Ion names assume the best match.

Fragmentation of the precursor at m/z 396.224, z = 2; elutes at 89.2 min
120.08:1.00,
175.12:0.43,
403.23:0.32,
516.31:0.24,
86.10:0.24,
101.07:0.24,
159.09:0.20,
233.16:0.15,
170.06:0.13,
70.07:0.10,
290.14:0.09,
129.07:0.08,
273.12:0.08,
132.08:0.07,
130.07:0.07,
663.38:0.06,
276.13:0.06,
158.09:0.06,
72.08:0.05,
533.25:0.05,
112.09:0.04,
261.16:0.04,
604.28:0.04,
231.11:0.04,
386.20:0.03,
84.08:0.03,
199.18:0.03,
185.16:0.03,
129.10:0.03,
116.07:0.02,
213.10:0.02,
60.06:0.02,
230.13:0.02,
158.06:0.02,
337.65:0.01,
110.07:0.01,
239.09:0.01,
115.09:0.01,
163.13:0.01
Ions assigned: 120.08 is imm F; 175.12 is y1; 403.23 is y3; 516.31 is y4; 86.10 is imm L/I; 101.07 is a2; 233.16 is FL-CO internal; 290.14 is y2; 129.07 is b2; 273.12 is y2-NH3; 663.38 is y5; 276.13 is b3; 158.09 is y1-NH3; 112.09 is imm R-NH3; 261.16 is FL internal; 386.20 is y3-NH3
Potential peptides:
1) GAFLIDR 0.99
Molecular formula: C36H58N10O10
Calculated monoisotopic mass: 790.4337 Da
Intensity explained: 75%
Bonds covered: 5 of 6
From protein: BTB/POZ domain-containing protein KCTD9 (KCTD9, Q7L273)
Location: 134-140
Measured neutral mass: 790.433 Da
Residues the ladder does not order: G1-A2

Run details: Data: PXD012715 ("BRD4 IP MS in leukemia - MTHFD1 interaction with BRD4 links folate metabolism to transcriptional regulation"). The sample originates from Homo sapiens. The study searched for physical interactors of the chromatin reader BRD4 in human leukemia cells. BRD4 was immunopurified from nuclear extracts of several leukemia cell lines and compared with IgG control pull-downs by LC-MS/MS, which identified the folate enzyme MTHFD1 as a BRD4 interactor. Experimental condition: strain: MV4-11; material: nuclear extract of leukemia cells; treatment: anti-BRD4 pull-down; extract: BRD4 immunopurification, on-bead digest. Proteolysis: trypsin. Spectra were recorded on Q Exactive using HCD fragmentation.